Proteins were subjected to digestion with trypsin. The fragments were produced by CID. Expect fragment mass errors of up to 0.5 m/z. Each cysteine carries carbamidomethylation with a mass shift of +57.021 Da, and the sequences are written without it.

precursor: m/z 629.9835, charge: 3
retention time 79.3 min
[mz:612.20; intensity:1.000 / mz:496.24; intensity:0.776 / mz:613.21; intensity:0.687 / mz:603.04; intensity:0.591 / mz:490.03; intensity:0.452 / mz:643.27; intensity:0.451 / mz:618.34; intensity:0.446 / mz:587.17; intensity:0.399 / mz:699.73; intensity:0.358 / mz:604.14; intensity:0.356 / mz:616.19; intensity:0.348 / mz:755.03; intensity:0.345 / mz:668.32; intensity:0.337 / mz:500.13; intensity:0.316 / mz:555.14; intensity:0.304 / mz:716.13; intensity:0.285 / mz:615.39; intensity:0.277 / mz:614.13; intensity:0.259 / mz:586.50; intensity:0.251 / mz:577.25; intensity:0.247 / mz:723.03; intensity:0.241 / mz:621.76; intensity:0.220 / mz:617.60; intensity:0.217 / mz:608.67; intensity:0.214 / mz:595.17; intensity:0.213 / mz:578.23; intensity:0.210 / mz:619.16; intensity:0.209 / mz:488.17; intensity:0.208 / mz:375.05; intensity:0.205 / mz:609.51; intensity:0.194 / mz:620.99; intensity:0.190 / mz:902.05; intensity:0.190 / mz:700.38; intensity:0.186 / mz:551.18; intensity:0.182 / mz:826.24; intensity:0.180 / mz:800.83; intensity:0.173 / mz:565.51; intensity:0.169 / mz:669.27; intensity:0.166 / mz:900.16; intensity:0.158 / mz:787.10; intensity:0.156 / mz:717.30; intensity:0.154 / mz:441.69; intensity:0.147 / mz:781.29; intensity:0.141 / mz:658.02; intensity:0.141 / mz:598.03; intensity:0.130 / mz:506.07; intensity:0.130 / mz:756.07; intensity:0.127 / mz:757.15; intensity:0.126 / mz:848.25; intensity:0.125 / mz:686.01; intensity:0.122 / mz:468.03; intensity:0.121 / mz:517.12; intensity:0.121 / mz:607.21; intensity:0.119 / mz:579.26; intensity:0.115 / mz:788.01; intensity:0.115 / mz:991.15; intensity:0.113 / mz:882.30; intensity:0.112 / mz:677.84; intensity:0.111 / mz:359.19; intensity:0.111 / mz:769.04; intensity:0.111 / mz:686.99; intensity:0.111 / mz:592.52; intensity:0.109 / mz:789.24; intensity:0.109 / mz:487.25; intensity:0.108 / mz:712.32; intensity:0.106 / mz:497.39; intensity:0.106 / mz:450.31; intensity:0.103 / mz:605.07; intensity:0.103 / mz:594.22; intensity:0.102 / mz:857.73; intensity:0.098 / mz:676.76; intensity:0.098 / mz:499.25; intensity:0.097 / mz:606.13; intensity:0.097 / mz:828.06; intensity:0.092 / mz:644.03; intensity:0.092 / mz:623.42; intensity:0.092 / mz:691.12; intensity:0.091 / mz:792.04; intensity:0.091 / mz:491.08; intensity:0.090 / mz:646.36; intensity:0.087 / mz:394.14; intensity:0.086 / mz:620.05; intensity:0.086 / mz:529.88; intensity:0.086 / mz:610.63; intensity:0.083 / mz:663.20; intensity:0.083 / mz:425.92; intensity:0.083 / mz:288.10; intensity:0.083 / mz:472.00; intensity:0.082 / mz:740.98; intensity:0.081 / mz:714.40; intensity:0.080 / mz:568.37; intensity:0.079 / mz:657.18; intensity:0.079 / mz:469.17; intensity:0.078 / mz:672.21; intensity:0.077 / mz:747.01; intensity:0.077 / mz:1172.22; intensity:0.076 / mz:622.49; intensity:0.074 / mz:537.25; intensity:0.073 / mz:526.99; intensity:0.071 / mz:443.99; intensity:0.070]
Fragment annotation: y2 +IR 288.10; y3 +S 375.05; y4 +D 490.03; y5 +I 603.04; y6 +I 716.13; y11^2 616.19; y12^2 +I 672.21; b4 443.99; b6 +TI 658.02; b8 +ED 902.05; b9^2 +A 487.25; b11 +QA 1172.22; b11^2 587.17; b12^2 +I 643.27; b13^2 +I 699.73; b15^2 +DS 800.83; b4-H2O 425.92; b5-H2O 526.99; y10^2 or b10^2 551.18; b7 or y7 787.10; y4+i 491.08; y6+i 717.30
Interpretation: EENATIEDAQAIIDSIR, 0.99
PTMs: none
Theoretical neutral mass: 1886.9222 Da
Bonds covered: 10 of 16